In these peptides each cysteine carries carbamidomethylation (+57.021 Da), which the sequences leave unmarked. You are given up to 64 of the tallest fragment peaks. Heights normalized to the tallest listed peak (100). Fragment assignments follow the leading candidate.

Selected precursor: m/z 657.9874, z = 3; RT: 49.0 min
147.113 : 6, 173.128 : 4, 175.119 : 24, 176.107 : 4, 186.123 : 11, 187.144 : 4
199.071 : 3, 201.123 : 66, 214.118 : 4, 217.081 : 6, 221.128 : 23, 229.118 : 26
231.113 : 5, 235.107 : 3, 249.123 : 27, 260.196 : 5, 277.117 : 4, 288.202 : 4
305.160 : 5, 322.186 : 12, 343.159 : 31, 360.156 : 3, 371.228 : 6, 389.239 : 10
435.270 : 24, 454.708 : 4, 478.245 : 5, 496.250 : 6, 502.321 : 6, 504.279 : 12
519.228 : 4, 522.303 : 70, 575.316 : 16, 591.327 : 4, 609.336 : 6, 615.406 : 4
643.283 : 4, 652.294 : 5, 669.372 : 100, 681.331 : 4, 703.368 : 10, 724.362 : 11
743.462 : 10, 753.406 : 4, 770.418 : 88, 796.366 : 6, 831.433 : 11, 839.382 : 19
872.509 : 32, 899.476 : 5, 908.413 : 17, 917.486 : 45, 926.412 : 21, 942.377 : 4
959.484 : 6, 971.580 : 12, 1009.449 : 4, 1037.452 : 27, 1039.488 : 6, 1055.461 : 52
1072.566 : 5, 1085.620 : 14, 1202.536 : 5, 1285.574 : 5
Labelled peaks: 175.12 -> y1 +R, 322.19 -> y2 +F, 435.27 -> y3 +I, 522.30 -> y4 +S, 669.37 -> y5 +F, 770.42 -> y6 +T, 917.49 -> y7 +F, 496.25 -> b5, 609.34 -> b6 +I, 724.36 -> b7 +D, 839.38 -> b8 +D, 926.41 -> b9 +S, 1055.46 -> b10 +E, 1202.54 -> b11 +F, 652.29 -> b12 2+ +T, 305.16 -> y2-NH3, 899.48 -> y7-H2O, 478.25 -> b5-H2O, 591.33 -> b6-H2O, 908.41 -> b9-H2O, 454.71 -> b9-H2O 2+, 1037.45 -> b10-H2O, 519.23 -> b10-H2O 2+, 1285.57 -> b12-H2O, 643.28 -> b12-H2O 2+, 173.13 -> internal SI-CO, 199.07 -> internal SE-H2O, 201.12 -> internal SI, 217.08 -> internal SE, 221.13 -> internal FT-CO, 231.11 -> internal FT-H2O, 235.11 -> internal FS, 249.12 -> internal FT, 277.12 -> internal EF
Best match: IGSHTIDDSEFTFSIFR
Probability correct: 99%
Intensity explained: 72% | From protein: Basement membrane-specific heparan sulfate proteoglycan core protein (NEZAVI_LOCUS5247, A0A9P0EID5) | Position in protein: 207-223 | Order not shown by the fragments: I1-T5
Further peaks fit a co-eluting peptide: DLNVEQLIEIK/2 at m/z 657.37, with 147.11 -> y1, 229.12 -> b2, 260.20 -> y2, 343.16 -> b3, 389.24 -> y3, 502.32 -> y4, 615.41 -> y5, 743.46 -> y6, 872.51 -> y7, 971.58 -> y8, 1085.62 -> y9

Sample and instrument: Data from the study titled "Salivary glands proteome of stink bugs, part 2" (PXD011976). organism=Nezara viridula. Conditions of this sample: material: salivary glands; sex and stage: mature female; extract: soluble protein extract, trypsin digest. The digesting enzyme was trypsin. Run on Q Exactive Plus.